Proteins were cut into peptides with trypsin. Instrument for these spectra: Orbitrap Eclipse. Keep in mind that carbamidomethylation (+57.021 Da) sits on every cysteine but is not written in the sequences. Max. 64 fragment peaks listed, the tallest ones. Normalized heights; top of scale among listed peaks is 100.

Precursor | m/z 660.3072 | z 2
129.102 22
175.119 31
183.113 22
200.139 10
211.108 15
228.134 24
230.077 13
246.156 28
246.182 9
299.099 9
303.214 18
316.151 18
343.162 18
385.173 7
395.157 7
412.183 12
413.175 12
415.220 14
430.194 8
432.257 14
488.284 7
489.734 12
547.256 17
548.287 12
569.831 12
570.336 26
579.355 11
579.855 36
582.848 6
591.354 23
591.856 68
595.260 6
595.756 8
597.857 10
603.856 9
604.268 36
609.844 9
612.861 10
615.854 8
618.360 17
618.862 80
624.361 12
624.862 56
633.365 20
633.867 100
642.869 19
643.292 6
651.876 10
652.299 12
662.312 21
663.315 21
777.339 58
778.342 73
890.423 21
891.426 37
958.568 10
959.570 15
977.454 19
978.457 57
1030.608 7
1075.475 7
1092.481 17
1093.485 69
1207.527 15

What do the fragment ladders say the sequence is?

The precursor m/z of 660.3072 at charge 2+ translates to a neutral mass of 1318.600 Da.

Stepping through the y ions from the C-terminus, beginning from water plus a proton (19.018):
y1 175.119: +156.101 = R
y2 303.214: +128.095 = K
y3 432.257: +129.043 = E
y5 662.312: +230.055 = maybe D + D
y6 777.339: +115.027 = D
y7 890.423: +113.084 = L/I
y8 977.454: +87.031 = S
y9 1092.481: +115.027 = D
Last y ion to whole peptide (MH+): 227.13 = maybe A + R, or L/I + N, or Q + V; order not shown

b ions, from the N-terminus, starting at a proton (1.007):
b2 228.134: +227.127 = maybe A + R, or L/I + N, or Q + V; order not shown
b3 343.162: +115.028 = D
b4 430.194: +87.032 = S

Result: <227.127>DSLD<230.055>EKR, incomplete where a mass is shown. I and L are not distinguished.

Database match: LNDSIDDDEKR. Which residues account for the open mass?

227.127: LN, 227.127 by calculation
230.055: DD, 230.054 by calculation
Whole peptide: calculated 1318.600 Da, measured 1318.600.

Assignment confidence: secure
Fragment assignments: 175.12 (y1) | 200.14 (a2) | 211.11 (b2-NH3) | 228.13 (b2) | 303.21 (y2) | 316.15 (int(DSI)) | 343.16 (b3) | 412.18 (b4-H2O) | 430.19 (b4) | 432.26 (y3) | 662.31 (y5) | 777.34 (y6) | 890.42 (y7) | 977.45 (y8) | 1092.48 (y9)